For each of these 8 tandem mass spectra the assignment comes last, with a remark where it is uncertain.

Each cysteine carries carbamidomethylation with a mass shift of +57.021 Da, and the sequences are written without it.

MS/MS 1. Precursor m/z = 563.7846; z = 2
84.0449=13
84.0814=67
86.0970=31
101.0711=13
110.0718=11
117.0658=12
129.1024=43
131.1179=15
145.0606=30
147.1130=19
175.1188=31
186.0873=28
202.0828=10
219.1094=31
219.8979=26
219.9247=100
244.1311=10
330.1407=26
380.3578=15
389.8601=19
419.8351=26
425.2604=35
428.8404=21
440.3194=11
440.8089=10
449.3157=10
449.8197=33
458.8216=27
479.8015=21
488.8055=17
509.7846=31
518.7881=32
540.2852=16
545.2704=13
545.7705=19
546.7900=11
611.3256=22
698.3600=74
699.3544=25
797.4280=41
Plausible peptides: {"SGGQVSADLHR": 0.99}
Bonds covered: 8 of 10
Order not shown by the fragments: S1-G2, L9-H10
Fragment ions: 698.3600 [y6] | 797.4280 [y7] | 425.2604 [y3] | 86.0970 [Imm-L/I] | 175.1188 [y1] | 145.0606 [b2] | 330.1407 [b4] | 611.3256 [y5] | 540.2852 [y4] | 101.0711 [Imm-Q] | 84.0449 [Imm-Q-NH3] | 117.0658 [a2] | 110.0718 [Imm-H] | 202.0828 [b3]

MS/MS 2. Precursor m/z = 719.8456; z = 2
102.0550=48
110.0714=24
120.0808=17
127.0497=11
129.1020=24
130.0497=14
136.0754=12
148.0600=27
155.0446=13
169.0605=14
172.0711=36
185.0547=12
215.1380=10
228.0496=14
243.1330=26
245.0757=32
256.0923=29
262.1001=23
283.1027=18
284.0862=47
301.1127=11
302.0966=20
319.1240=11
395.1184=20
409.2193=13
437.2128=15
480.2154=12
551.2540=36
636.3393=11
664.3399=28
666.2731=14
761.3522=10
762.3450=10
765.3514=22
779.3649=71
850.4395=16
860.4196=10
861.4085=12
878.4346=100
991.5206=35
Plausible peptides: {"LGEHNIDVLEGNE": 0.99}
Bonds covered: 9 of 12
Order not shown by the fragments: L1-H4
Fragment ions: 878.4346 [b8] | 779.3649 [b7] | 102.0550 [Imm-E] | 551.2540 [b5] | 172.0711 [int GN] | 991.5206 [b9] | 245.0757 [y2-NH3] | 664.3399 [b6] | 148.0600 [y1] | 243.1330 [int LE] | 110.0714 [Imm-H] | 262.1001 [y2] | 302.0966 [y3-NH3] | 850.4395 [a8] | 437.2128 [b4] | 130.0497 [y1-H2O] | 409.2193 [a4] | 480.2154 [int HNID] | 861.4085 [b8-NH3] | 301.1127 [y3-H2O] | 319.1240 [y3] | 215.1380 [int LE-CO] | 762.3450 [b7-NH3] | 860.4196 [b8-H2O] | 761.3522 [b7-H2O]

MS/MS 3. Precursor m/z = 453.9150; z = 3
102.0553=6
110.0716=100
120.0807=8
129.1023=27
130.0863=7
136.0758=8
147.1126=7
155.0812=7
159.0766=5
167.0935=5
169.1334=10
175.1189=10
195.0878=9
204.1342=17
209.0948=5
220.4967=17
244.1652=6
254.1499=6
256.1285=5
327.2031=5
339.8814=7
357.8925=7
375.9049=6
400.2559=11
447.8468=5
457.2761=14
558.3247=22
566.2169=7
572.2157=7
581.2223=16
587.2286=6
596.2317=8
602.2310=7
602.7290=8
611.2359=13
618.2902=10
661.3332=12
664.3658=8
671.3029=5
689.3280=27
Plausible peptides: {"GEMK[Dimethyl]GSAITGPVGK": 0.80}
Fragment ions: 689.3280 [b7] | 129.1023 [y1-H2O] | 558.3247 [y6] | 204.1342 [y2] | 457.2761 [y5] | 661.3332 [a7] | 400.2559 [y4] | 618.2902 [b6] | 147.1126 [y1] | 130.0863 [y1-NH3] | 102.0553 [Imm-E] | 254.1499 [int GPV] | 159.0766 [a2] | 256.1285 [int TGP] | 327.2031 [y7-H2O++]

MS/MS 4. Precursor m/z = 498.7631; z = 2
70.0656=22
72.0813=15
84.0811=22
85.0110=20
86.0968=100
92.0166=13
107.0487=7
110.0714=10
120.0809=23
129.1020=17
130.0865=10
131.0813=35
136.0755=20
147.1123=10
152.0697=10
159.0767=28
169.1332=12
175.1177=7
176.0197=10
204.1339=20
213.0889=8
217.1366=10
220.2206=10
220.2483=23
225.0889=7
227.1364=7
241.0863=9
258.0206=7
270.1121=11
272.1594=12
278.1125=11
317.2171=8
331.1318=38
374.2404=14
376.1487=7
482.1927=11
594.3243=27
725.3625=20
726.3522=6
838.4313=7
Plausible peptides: {"SALMGYGLGK": 0.99}
Bonds covered: 7 of 9
Order not shown by the fragments: S1-A2, G5-Y6
Fragment ions: 86.0968 [Imm-L/I] | 131.0813 [a2] | 159.0767 [b2] | 594.3243 [y6] | 84.0811 [Imm-K-NH3] | 136.0755 [Imm-Y] | 725.3625 [y7] | 204.1339 [y2] | 129.1020 [y1-H2O] | 374.2404 [y4] | 272.1594 [b3] | 278.1125 [int GYG] | 147.1123 [y1] | 130.0865 [y1-NH3] | 317.2171 [y3]

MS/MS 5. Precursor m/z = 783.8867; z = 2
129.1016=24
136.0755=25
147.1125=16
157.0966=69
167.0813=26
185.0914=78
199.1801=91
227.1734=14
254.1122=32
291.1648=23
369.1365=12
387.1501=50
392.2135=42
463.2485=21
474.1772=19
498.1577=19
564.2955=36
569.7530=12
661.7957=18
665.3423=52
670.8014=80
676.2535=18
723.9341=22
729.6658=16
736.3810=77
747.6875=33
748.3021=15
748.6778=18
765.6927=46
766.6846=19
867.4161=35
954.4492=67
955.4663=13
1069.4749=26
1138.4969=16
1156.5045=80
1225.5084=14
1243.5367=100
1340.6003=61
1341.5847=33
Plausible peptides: {"LIPSSDSMATTATGSK": 0.99}
Bonds covered: 13 of 15
Order not shown by the fragments: G14-S15
Fragment ions: 1243.5367 [y13] | 199.1801 [a2] | 670.8014 [y14++] | 1156.5045 [y12] | 185.0914 [int PS] | 736.3810 [y8] | 157.0966 [int PS-CO] | 954.4492 [y10] | 1340.6003 [y14] | 665.3423 [y7] | 387.1501 [int PSSD] | 392.2135 [y4] | 564.2955 [y6] | 867.4161 [y9] | 1069.4749 [y11] | 167.0813 [int PS-H2O] | 129.1016 [y1-H2O] | 291.1648 [y3] | 463.2485 [y5] | 474.1772 [int PSSDS] | 661.7957 [y14-H2O++] | 1138.4969 [y12-H2O] | 147.1125 [y1] | 227.1734 [b2] | 569.7530 [y12-H2O++]

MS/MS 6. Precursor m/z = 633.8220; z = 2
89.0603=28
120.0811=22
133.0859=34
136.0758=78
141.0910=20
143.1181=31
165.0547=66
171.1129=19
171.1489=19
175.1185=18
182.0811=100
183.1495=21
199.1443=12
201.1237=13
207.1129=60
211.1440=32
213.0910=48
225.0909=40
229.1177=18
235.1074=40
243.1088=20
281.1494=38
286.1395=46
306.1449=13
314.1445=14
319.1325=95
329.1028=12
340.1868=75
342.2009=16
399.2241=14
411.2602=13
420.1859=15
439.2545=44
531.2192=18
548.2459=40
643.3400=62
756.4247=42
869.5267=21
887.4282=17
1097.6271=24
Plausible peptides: {"SFANQPLEVVY": 0.99}
Bonds covered: 7 of 10
Order not shown by the fragments: S1-F2, P6-E8
Fragment ions: 182.0811 [y1] | 136.0758 [Imm-Y] | 340.1868 [int PLE] | 207.1129 [a2] | 439.2545 [int PLEV] | 235.1074 [b2] | 548.2459 [b5] | 281.1494 [y2] | 120.0811 [Imm-F] | 531.2192 [b5-NH3] | 887.4282 [b8] | 342.2009 [int LEV] | 420.1859 [b4] | 314.1445 [int ANQ] | 306.1449 [b3]

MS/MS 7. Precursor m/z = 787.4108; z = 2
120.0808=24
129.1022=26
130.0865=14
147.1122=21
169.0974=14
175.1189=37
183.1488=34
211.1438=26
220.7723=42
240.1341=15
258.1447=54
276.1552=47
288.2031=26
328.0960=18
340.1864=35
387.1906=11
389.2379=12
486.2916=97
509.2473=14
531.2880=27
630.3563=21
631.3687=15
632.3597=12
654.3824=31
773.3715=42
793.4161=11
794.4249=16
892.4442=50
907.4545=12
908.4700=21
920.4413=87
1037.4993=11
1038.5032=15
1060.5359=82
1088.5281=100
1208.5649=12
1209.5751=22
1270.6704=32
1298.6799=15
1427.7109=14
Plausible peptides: {"CR[Methyl]VNSAAFPAPIEK": 0.80}
Fragment ions: 1088.5281 [b10] | 486.2916 [y4] | 920.4413 [b8] | 1060.5359 [a10] | 258.1447 [y2-H2O] | 892.4442 [a8] | 276.1552 [y2] | 773.3715 [b7] | 340.1864 [int PIE] | 183.1488 [int PI-CO] | 654.3824 [y6] | 129.1022 [y1-H2O] | 211.1438 [int PI] | 120.0808 [Imm-F] | 147.1122 [y1] | 169.0974 [int PA] | 509.2473 [b9++] | 1427.7109 [b13] | 130.0865 [y1-NH3] | 389.2379 [y3] | 387.1906 [b7++]

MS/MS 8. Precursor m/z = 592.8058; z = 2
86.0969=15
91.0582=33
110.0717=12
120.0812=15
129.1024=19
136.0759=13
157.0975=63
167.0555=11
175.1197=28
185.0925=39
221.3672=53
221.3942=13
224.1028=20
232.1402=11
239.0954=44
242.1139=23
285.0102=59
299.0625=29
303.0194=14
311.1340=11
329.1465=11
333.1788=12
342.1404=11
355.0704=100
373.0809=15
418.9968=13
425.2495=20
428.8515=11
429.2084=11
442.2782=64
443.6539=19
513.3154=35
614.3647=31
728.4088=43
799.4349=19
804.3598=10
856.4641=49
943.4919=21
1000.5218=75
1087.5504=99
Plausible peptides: {"PSGSGANTAPLGR": 0.99}
Bonds covered: 11 of 12
Order not shown by the fragments: P10-L11
Fragment ions: 1087.5504 [y12] | 1000.5218 [y11] | 442.2782 [y4] | 157.0975 [a2] | 856.4641 [y9] | 728.4088 [y7] | 185.0925 [b2] | 513.3154 [y5] | 614.3647 [y6] | 175.1197 [y1] | 242.1139 [b3] | 943.4919 [y10] | 425.2495 [y4-NH3] | 224.1028 [b3-H2O] | 799.4349 [y8] | 86.0969 [Imm-L/I] | 329.1465 [b4] | 232.1402 [y2] | 311.1340 [b4-H2O]

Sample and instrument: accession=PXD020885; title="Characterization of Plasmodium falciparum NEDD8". Taxonomy: Saccharomyces cerevisiae. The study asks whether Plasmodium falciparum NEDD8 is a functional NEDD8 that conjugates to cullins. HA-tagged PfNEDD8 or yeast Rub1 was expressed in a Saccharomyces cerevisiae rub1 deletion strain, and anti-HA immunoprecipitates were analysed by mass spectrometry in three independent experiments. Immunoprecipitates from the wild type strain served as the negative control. The sample: strain: BY4741; material: anti-HA immunoprecipitate of cell lysate; genotype: wild type; treatment: anti-HA immunoprecipitation; medium: YPD; extract: in-gel tryptic digest. Proteins were proteolysed with trypsin. The instrument in this experiment was Q Exactive HF; ions were fragmented by HCD.